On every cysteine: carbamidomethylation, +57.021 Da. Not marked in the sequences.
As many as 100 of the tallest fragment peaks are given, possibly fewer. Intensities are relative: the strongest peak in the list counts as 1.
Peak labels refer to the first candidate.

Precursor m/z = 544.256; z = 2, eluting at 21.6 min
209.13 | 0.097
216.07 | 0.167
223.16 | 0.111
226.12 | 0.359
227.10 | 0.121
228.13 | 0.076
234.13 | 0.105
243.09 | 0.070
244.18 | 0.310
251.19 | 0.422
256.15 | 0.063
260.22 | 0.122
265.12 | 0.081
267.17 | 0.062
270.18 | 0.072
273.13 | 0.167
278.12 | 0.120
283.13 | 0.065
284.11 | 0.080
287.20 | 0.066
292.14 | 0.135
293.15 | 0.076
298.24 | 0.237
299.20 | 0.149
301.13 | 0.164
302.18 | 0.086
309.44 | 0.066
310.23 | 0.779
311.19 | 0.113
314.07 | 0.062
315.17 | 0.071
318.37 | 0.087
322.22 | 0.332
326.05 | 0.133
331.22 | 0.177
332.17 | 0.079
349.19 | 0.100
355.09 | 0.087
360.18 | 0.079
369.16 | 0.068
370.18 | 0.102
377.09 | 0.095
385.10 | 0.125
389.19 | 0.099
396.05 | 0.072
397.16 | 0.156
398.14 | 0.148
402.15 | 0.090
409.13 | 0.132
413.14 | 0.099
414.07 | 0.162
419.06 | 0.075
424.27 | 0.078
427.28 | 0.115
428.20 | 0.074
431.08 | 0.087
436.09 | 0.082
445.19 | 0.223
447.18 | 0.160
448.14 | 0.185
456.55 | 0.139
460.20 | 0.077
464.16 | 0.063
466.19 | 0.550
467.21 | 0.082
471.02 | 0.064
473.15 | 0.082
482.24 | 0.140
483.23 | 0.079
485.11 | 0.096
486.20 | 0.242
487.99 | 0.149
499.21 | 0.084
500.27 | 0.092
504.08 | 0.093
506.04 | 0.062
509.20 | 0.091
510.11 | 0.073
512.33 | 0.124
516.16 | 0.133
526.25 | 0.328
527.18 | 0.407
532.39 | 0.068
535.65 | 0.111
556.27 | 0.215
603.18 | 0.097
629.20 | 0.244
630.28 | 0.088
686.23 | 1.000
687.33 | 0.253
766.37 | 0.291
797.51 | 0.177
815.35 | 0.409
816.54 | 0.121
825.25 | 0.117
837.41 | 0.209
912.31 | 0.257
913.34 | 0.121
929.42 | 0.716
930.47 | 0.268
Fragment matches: b_3-NH3+ (256.15), b_3+ (273.13), y_2-H2O+ (292.14), y_2+ (310.23), y_5++ (315.17), b_4-NH3+ (385.10), b_4+ (402.15), y_3+ (409.13), y_4+ (466.19), y_4+ iso1 (467.21), y_5+ (629.20), y_5+ iso1 (630.28), y_6+ (686.23), y_6+ iso1 (687.33), y_7+ (815.35), y_7+ iso1 (816.54), y_8+ (929.42), y_8+ iso1 (930.47)
Top hit: SANEGYGVYK
Confidence: almost certain
Other possibilities: nothing close
PTMs: none; Formula: C48H70N12O17; Explained intensity: 33%; Cleavages seen: 7 of 9

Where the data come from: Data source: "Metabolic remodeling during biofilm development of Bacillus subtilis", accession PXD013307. The sample analysed here came from Bacillus subtilis subsp. subtilis NCIB 3610 = ATCC 6051 = DSM 10. Experimental condition: strain: NCIB 3610; material: pellicle biofilm cells; time: 32 h. enzyme=trypsin. The method of fragmentation was HCD. Fragment m/z values are accurate only to about 0.5.